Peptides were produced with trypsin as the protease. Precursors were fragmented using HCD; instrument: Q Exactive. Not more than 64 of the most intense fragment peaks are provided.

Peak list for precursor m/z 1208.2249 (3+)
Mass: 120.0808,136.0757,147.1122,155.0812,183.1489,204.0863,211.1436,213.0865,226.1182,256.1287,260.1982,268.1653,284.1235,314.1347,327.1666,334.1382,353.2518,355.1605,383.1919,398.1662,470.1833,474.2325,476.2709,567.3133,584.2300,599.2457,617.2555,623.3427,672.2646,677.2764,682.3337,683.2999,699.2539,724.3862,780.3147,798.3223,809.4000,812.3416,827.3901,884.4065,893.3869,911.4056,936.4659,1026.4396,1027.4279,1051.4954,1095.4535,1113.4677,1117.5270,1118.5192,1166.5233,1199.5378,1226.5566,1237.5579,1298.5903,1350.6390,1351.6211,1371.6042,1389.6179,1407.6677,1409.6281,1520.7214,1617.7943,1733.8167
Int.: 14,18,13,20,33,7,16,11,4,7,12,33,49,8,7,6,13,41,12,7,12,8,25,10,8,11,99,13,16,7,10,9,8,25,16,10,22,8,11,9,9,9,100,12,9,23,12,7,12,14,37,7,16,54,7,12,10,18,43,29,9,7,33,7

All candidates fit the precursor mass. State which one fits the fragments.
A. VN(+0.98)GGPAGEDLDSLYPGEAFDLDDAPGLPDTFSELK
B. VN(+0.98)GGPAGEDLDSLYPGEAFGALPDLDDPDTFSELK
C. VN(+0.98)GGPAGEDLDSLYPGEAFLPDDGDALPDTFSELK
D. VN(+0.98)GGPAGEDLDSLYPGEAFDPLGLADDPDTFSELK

D, sequence VN(+0.98)GGPAGEDLDSLYPGEAFDPLGLADDPDTFSELK. For the b and y ions, the match counts are 16 for A, 16 for B, 15 for C and 22 for D.

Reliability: 0.90
Explained peaks: 120.0808 [Imm-F] | 136.0757 [Imm-Y] | 147.1122 [y1] | 155.0812 [internal GP] | 183.1489 [internal PL-28] | 211.1436 [internal PL] | 213.0865 [internal DP] | 226.1182 [internal GPA] | 260.1982 [y2] | 268.1653 [internal PLG] | 284.1235 [internal PGE] | 314.1347 [internal PDT] | 334.1382 [internal AFD] | 355.1605 [internal PAGE] | 383.1919 [internal DPLG] | 476.2709 [y4] | 567.3133 [internal PLGLAD] | 617.2555 [internal PGEAFD] | 623.3427 [y5] | 677.2764 [internal PDTFSE] | 683.2999 [b8] | 724.3862 [y6] | 780.3147 [b9-18] | 798.3223 [b9] | 809.4000 [y15^2+] | 893.3869 [b10-18] | 911.4056 [b10] | 936.4659 [y8] | 1026.4396 [b11] | 1051.4954 [y9] | 1095.4535 [b12-18] | 1113.4677 [b12] | 1117.5270 [y21^2+] | 1166.5233 [y10] | 1226.5566 [b13] | 1237.5579 [y11] | 1350.6390 [y12] | 1371.6042 [b14-18] | 1389.6179 [b14] | 1407.6677 [y13] | 1520.7214 [y14] | 1617.7943 [y15]